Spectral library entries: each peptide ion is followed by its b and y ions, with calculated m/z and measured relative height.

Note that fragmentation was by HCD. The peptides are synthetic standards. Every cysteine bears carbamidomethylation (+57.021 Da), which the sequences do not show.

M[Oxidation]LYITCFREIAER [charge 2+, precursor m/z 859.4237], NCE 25
175.119;100 y1+
261.127;20 b2+
304.162;5 y2+
375.199;8 y3+
424.190;26 b3+
488.283;42 y4+
540.766;4 y8++
617.325;14 y5+
647.832;6 y10++
729.364;7 y11++
785.906;7 y12++
1230.565;13 b9+
1543.728;18 b12+

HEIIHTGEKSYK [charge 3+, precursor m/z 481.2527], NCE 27
147.113;3 y1+
267.109;5 b2+
310.176;1 y2+
315.672;10 b5++
356.187;1 y6++
366.195;4 b6++
380.193;3 b3+
394.706;1 b7++
397.208;1 y3+
406.711;6 y7++
459.227;2 b8++
475.241;100 y8++
493.277;8 b4+
523.275;2 b9++
525.303;1 y4+
531.783;1 y9++
566.791;2 b10++
588.325;4 y10++
630.336;3 b5+
648.323;5 b11++
652.846;7 y11++
654.346;1 y5+
711.367;6 y6+
731.383;1 b6+
812.415;8 y7+
917.448;1 b8+
949.474;1 y8+

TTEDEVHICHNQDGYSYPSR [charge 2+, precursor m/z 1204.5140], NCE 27
359.204;52 y3+
609.299;20 y5+
812.342;48 b7+
829.384;100 y7+
867.376;100 y14++
916.910;36 y15++
925.426;71 b8+
981.432;66 y16++
1103.466;17 y18++
1186.512;49 y10+
1323.571;36 y11+
1483.602;100 y12+
1579.644;62 b13+
1596.686;35 y13+

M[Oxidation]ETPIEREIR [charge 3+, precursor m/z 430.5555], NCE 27
175.119;6 y1+
277.085;9 b2+
287.177;8 y4++
288.203;18 y2+
351.698;19 y5++
378.133;3 b3+
408.240;14 y6++
417.246;2 y3+
456.767;100 y7++
507.291;61 y8++
571.812;29 y9++

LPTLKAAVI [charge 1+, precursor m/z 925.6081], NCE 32
211.144;12 b2+
312.192;62 b3+
425.276;29 b4+
501.340;24 y5+
553.371;44 b5+
614.424;7 y6+
624.408;70 b6+
695.445;100 b7+
794.513;99 b8+

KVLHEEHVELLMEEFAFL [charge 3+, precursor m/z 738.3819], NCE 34
132.102;32 y1+
228.171;3 b2+
279.170;100 y2+
341.255;3 b3+
350.207;3 y3+
437.233;5 b7++
478.314;3 b4+
486.767;4 b8++
497.276;2 y4+
551.288;34 b9++
607.356;4 b5+
607.830;78 b10++
664.372;77 b11++
729.892;40 b12++
736.399;5 b6+
794.414;53 b13++
858.935;83 b14++
873.458;7 b7+
932.469;16 b15++
967.988;14 b16++
972.526;7 b8+
1101.569;6 b9+
1214.653;8 b10+
1327.737;8 b11+